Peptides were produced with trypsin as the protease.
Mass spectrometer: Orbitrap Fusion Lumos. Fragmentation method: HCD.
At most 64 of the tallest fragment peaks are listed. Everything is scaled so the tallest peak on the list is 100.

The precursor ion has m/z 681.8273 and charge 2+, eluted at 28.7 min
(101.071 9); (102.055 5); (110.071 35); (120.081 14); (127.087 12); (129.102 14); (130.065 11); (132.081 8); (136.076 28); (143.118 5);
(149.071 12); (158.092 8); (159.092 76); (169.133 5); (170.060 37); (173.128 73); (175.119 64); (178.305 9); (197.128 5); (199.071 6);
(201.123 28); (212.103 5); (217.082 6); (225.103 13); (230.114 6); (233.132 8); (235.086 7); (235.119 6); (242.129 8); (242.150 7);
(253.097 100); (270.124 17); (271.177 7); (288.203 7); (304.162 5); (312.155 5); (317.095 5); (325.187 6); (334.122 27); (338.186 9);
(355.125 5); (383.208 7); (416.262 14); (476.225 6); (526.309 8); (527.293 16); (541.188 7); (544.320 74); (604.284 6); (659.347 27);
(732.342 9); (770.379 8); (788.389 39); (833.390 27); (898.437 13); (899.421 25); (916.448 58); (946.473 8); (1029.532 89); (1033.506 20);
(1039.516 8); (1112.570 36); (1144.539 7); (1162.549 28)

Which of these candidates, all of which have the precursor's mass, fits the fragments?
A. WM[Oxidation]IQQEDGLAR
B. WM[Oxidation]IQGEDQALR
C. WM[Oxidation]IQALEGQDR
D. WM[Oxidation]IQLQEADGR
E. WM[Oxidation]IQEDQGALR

Answer E: WM[Oxidation]IQEDQGALR. Matched b and y ions by option: 6 for A, 6 for B, 5 for C, 5 for D and 9 for E.

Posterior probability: 99%
Labelled peaks:
immonium Q	101.071
immonium E	102.055
y1-17	158.092
immonium W	159.092
y1	175.119
IQ internal	242.150
b2-64	270.124
y2-17	271.177
y2	288.203
b2	334.122
b3-64	383.208
y4	416.262
y5-17	527.293
y5	544.320
y6	659.347
y7-18	770.379
y7	788.389
y8-18	898.437
y8-17	899.421
y8	916.448
y9	1029.532
y10-64	1112.570